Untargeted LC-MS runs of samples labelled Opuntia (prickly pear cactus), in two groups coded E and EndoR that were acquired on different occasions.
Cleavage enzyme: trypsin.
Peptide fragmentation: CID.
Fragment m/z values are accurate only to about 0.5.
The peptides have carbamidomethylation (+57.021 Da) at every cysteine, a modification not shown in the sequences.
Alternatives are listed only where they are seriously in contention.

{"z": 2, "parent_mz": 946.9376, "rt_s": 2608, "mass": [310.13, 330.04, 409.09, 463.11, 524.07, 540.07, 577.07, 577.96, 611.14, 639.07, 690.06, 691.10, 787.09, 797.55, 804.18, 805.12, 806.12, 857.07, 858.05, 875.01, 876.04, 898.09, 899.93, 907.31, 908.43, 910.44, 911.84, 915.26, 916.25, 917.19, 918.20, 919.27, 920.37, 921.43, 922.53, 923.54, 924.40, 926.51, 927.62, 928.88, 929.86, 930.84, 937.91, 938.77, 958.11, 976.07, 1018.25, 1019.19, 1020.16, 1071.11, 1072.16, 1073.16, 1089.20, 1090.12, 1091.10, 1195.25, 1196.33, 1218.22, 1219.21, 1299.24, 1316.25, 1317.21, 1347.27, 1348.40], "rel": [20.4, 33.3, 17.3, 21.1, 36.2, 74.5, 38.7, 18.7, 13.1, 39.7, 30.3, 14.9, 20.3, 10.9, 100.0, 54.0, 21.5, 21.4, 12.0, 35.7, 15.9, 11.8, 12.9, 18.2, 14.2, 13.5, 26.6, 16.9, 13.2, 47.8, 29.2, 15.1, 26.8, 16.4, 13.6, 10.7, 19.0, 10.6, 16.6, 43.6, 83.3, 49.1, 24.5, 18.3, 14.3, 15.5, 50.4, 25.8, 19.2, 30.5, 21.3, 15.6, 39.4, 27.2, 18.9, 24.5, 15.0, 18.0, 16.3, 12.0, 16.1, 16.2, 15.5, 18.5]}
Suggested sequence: SGGQSEEEATLNLNAMNK
Confidence: 0.99
Other possibilities: n/a
Modifications: none | Monoisotopic mass: 1891.8582 Da | Error: +1.3 ppm | Matched intensity: 46% | Bonds covered: 9 of 17 | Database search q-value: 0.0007 | Observed mass: 1891.861 Da | Specificity: one end was not made by the enzyme | Order not shown by the fragments: S1-Q4, S5-E6, E8-A9, A15-K18
Labelled peaks:
330.04,b4
463.11,y4
577.07,y5
577.96,y5 isotope
690.06,y6
691.10,y6 isotope
787.09,b8-NH3 or y7-NH3
804.18,y7
805.12,y7 isotope
857.07,b9-H2O
875.01,b9
876.04,b9 isotope
917.19,y8
918.20,y8 isotope
937.91,p-H2O++
958.11,b10-H2O
976.07,b10
1018.25,y9
1019.19,y9 isotope
1089.20,b11 or y10
1218.22,y11
1219.21,y11 isotope
1299.24,b13-NH3
1316.25,b13
1317.21,b13 isotope
1347.27,y12